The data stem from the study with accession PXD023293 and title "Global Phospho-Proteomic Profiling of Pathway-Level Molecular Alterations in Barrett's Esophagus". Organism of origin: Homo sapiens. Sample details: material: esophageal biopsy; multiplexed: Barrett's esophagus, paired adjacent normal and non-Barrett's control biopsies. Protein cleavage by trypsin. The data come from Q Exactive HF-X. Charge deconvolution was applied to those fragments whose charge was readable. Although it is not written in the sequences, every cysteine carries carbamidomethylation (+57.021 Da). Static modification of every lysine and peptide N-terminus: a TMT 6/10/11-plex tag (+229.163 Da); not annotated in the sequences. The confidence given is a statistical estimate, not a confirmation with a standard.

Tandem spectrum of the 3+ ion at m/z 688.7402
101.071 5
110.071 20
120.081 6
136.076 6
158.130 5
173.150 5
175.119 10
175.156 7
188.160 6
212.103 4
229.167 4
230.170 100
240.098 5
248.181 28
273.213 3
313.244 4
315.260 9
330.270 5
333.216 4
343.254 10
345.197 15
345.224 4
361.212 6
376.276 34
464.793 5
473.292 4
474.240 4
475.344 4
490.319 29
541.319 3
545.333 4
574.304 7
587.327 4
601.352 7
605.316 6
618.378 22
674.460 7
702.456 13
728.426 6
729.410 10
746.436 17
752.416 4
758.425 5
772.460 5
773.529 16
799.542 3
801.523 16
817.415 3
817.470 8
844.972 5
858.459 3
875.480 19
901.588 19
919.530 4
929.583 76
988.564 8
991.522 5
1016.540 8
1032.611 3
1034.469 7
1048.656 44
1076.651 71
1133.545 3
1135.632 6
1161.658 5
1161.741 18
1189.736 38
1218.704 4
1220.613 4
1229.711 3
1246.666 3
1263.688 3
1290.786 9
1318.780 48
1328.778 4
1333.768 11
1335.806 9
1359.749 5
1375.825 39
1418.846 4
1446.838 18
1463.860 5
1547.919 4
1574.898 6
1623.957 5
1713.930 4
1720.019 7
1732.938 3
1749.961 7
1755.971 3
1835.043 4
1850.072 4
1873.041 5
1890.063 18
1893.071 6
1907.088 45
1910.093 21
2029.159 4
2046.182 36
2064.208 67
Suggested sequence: DKVQFLEQQNK
Certainty: near certain, 99%
PTMs: only the fixed ones | Elemental formula: C84[13C]12H157N20[15N]3O26 | Theoretical neutral mass: 2063.1984 Da | Mass error: +0.2 ppm | Cleavages seen: 10 of 10 | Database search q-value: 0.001 | Organism: Homo sapiens | Observed mass: 2063.199 Da | Peptide ends: one end was not made by the enzyme
Assigned peaks: [(230.170, "whole tag"), (929.583, "b4"), (1076.651, "b5"), (2064.208, "precursor"), (1318.780, "b7"), (1048.656, "a5"), (1189.736, "b6"), (376.276, "y1"), (490.319, "y2"), (618.378, "y3"), (901.588, "a4"), (875.480, "y5"), (1446.838, "b8"), (1161.741, "a6"), (746.436, "y4"), (773.529, "a3"), (801.523, "b3"), (345.197, "b1"), (702.456, "b2"), (729.410, "y4-NH3"), (1290.786, "a7"), (988.564, "y6"), (674.460, "a2"), (601.352, "y3-NH3"), (1720.019, "y10"), (120.081, "imm F"), (728.426, "y4-H2O"), (1135.632, "y7"), (1574.898, "b9"), (101.071, "imm Q"), (844.972, "b10^2+"), (473.292, "y2-NH3"), (1418.846, "a8"), (858.459, "y5-NH3"), (1263.688, "y8"), (1032.611, "precursor^2+"), (1246.666, "y8-NH3")]